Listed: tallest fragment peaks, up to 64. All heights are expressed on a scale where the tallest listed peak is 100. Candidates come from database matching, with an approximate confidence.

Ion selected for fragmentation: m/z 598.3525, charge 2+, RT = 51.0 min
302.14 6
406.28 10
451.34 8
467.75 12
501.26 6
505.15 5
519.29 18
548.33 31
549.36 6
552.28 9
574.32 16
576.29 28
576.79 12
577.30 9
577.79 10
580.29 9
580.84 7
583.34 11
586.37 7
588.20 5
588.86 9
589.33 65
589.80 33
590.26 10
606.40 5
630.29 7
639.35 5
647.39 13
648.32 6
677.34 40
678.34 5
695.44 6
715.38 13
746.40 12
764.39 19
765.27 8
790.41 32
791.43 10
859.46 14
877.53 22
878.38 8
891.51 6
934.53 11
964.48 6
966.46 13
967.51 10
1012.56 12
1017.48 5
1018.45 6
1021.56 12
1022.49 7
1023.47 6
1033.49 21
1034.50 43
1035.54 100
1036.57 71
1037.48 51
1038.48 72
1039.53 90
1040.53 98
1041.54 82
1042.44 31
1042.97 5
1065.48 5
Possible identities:
#1 (tmtpro)-TISASLGSR | high, 99%
Molecular formula: C44[13C]7H91N13[15N]2O17
Monoisotopic mass: 1194.6893 Da
Mass error: +1.0 ppm
Share of listed intensity explained: 24%
Backbone bonds with an ion: 7 of 8
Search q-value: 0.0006
Precursor neutral mass: 1194.690 Da
Order not fixed by the main ion series: A4-S5
Peak annotations: 302.14 y3-NH3, 406.28 b1, 519.29 y5 or b2, 588.20 b3-H2O, 589.33 precursor-H2O²⁺, 590.26 y6, 606.40 b3, 677.34 y7, 678.34 y7 iso1, 746.40 b5-H2O, 764.39 b5, 765.27 b5 iso1, 790.41 y8, 791.43 y8 iso1, 859.46 b6-H2O, 877.53 b6, 878.38 b6 iso1, 934.53 b7, 1021.56 b8, 1022.49 b8 iso1

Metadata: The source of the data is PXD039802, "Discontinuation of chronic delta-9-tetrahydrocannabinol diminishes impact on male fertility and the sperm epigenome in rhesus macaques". Biological source: Macaca mulatta. Sample conditions: run type: fraction series; material: seminal fluid; mixed conditions: pre-THC, moderate THC, heavy THC and post-discontinuation samples plus pooled reference. Peptides were produced with trypsin as the protease. Data acquired on Orbitrap Fusion. Fragments were measured at unit resolution, so match them within 0.5 m/z.